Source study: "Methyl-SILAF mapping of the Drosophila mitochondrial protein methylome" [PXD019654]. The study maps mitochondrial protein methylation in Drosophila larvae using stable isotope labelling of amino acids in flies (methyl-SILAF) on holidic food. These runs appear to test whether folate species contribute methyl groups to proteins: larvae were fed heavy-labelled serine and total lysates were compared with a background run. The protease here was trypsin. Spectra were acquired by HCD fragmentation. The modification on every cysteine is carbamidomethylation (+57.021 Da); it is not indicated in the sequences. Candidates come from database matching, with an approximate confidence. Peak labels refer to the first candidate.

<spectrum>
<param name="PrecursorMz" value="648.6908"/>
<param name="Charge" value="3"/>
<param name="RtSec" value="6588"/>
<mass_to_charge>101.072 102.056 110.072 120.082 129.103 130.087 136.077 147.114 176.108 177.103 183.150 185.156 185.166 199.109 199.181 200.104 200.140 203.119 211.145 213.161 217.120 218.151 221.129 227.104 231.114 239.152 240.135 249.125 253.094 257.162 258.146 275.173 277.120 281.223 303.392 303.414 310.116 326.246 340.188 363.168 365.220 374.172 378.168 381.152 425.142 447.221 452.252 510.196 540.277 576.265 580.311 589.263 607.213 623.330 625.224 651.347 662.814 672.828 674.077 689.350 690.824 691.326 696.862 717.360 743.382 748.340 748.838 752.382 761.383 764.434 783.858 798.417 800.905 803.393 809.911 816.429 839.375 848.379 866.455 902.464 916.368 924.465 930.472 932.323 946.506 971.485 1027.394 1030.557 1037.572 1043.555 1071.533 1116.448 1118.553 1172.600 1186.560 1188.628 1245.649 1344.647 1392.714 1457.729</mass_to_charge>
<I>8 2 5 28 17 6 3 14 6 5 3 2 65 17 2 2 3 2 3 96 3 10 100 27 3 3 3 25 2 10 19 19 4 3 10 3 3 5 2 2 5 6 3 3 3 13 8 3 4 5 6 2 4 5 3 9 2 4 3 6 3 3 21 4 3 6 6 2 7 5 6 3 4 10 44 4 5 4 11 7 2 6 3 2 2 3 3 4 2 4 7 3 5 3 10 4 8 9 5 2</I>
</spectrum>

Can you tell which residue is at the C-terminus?
That is lysine (K).

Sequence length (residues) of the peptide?
Peptide length = 18 residues.

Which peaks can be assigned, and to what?
147.114	y1 +K
275.173	y2 +Q
447.221	y4 +GD
576.265	y5 +E
689.350	y6 +L
803.393	y7 +N
902.464	y8 +V
1030.557	y9 +K
1188.628	y11 +GT
1245.649	y12 +G
623.330	y12^2+
1392.714	y13 +F
696.862	y13^2+
761.383	y14^2+ +E
809.911	y15^2+ +P
540.277	y15^3+
866.455	y16^2+ +L
213.161	b2 +VL
326.246	b3 +L
129.103	y1-H2O
130.087	y1-NH3
257.162	y2-H2O
258.146	y2-NH3
752.382	y14-H2O^2+
800.905	y15-H2O^2+
185.166	a2
183.150	internal-LP-CO
199.109	internal-PE-CO
211.145	internal-LP
227.104	internal-PE
277.120	internal-EF
340.188	internal-LPE
363.168	internal-FGGT
374.172	internal-PEF
589.263	internal-PEFGGT
101.072	imm Q
102.056	imm E
120.082	imm F

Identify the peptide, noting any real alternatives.
VLLPEFGGTKVNLEGDQK
Est. probability: 0.99
Apparently also in the isolation window: TFEADGHDFCLAQSFAK, 3+, precursor 648.63. Ions: y2 218.151, b2 249.125, y3 365.220, b3 378.168, y4 452.252, y5 580.311, y6 651.347, y7 764.434, y8 924.465, y9 1071.533, y10 1186.560